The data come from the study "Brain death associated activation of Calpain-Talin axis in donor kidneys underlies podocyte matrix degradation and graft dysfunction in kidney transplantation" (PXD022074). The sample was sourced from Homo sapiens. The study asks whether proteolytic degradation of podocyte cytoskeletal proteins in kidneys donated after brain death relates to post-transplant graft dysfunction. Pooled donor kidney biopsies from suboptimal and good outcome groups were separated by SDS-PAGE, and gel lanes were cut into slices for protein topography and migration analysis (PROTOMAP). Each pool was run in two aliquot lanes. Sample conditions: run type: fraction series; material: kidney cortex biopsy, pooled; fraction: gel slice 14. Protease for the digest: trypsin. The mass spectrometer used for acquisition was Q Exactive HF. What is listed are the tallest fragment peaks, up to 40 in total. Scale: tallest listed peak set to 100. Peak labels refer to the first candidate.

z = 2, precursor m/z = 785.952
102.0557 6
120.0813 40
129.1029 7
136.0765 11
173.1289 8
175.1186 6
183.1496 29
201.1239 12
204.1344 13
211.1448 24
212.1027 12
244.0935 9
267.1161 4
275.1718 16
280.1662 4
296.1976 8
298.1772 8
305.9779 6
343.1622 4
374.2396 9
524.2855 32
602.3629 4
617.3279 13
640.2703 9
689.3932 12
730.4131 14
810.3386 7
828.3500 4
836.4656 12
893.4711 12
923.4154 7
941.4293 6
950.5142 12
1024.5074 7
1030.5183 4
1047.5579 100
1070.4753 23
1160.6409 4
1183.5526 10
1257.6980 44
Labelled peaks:
175.1186 y1
602.3629 y5
689.3932 y6
836.4656 y7
950.5142 y8
1047.5579 y9
524.2855 y9(2+)
1160.6409 y10
1257.6980 y11
201.1239 b2
1030.5183 y9-17
296.1976 b3-18
173.1289 a2
183.1496 internal LP-28
211.1448 internal LP
212.1027 internal PN
280.1662 internal SLP-18
298.1772 internal SLP
120.0813 imm. F
Putative IDs:
  ISLPLPNFSSLNLR (high)
PTMs: none; Formula: C72H119N19O20; Bonds covered: 9 of 13; Protein's organism: Homo sapiens; Order taken from the database: I1-S2, S10-L13
Likely also present: DGTTHQTSLELFMYLNEVAGK (3+, m/z 785.38): y2 204.1344, y3 275.1718, y4 374.2396, y6 617.3279, b6 640.2703, y7 730.4131, b8 828.3500, y8 893.4711, b9 941.4293, b10 1070.4753